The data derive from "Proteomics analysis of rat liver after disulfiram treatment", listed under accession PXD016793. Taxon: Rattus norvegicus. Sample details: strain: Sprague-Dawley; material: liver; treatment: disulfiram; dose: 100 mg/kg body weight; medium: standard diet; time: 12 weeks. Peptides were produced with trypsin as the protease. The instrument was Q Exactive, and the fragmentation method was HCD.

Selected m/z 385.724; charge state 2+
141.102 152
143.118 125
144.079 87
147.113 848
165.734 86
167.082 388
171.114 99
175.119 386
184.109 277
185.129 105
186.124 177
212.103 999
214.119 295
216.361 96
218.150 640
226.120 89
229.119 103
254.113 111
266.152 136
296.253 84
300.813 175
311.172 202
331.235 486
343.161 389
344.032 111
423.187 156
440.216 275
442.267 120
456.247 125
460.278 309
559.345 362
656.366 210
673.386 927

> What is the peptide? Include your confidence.
PNVELAK
Assignment confidence: 0.99
Other possibilities: none

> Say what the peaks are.
mz,ion
147.113,y1
184.109,a2
185.129,internal LA
186.124,internal NV-CO
212.103,b2
214.119,internal NV
218.150,y2
229.119,internal VE
311.172,b3
331.235,y3
343.161,internal NVE
423.187,b4-NH3
440.216,b4
442.267,y4-H2O
456.247,internal NVEL
460.278,y4
559.345,y5
656.366,y6-NH3
673.386,y6

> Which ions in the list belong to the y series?
y1, y2, y3, y4, y5 and y6.

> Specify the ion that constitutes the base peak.
At m/z 212.103: b2, corresponding to the first 2 residues (PN), charge 1+.

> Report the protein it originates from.
Apoptosis-inducing factor 1, mitochondrial (Aifm1, Q9JM53), residues 401 to 407.